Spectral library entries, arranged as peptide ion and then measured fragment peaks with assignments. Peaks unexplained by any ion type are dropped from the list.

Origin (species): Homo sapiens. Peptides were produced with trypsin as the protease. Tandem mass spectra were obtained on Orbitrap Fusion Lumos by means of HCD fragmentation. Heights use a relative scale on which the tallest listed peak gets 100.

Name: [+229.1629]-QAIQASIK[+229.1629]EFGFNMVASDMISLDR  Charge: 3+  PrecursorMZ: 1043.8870
mz 120.080 abund 25 F immonium
mz 175.119 abund 45 y1
mz 230.170 abund 100 cleaved tag
mz 358.228 abund 21 b1
mz 429.266 abund 17 b2
mz 542.354 abund 15 b3
mz 649.912 abund 17 b8^2+
mz 714.437 abund 31 b9^2+
mz 734.388 abund 32 y6
mz 787.965 abund 16 b10^2+
mz 947.035 abund 32 b13^2+
mz 1007.488 abund 15 y9
mz 1012.560 abund 25 b14^2+
mz 1037.868 abund 15 precursor-H2O^3+
mz 1038.214 abund 34 precursor-NH3^3+
mz 1198.626 abund 30 b18^2+
mz 1230.644 abund 16 y20^2+
mz 1294.660 abund 15 y21^2+
mz 1386.717 abund 18 y23^2+
ID confidence: 99%